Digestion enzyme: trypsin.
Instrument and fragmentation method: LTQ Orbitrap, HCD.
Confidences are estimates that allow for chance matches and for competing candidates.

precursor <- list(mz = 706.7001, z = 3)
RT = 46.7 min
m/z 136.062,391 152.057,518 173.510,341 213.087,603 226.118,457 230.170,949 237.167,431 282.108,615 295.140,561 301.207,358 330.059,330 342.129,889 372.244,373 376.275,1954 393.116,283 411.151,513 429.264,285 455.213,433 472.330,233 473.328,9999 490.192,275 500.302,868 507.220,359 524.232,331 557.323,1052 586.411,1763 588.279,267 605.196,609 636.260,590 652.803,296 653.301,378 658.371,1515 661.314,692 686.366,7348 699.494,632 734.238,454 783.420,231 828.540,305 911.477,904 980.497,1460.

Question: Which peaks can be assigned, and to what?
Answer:
y1 376.275
y2 473.328
y2^2 237.167
y3 586.411
y4 699.494
y5 828.540
b1 301.207
b2 372.244
b3 429.264
b4 500.302
b5 557.323
b6 686.366
b7 783.420
b8 911.477
b9-H3PO4 980.497
a6 658.371
internal PD 213.087
internal PQ 226.118
internal PDE 342.129
internal PQS(ph) 393.116
internal PDEL 455.213
internal PQS(ph)PD 605.196
internal PQS(ph)PDE 734.238
cleaved tag 230.170

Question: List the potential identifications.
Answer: (tmt)-AAGAGEPQS(ph)PDELLPK(tmt)
Certainty: confident, 99%
Next best: nothing close

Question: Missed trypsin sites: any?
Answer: None present.

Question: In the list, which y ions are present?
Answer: y1, y2, y3, y4 and y5.

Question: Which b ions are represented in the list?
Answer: b1, b2, b3, b4, b5, b6, b7 and b8.

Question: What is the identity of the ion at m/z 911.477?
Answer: Peak m/z 911.477 -> b8: the first 8 residues (AAGAGEPQ), charge 1+.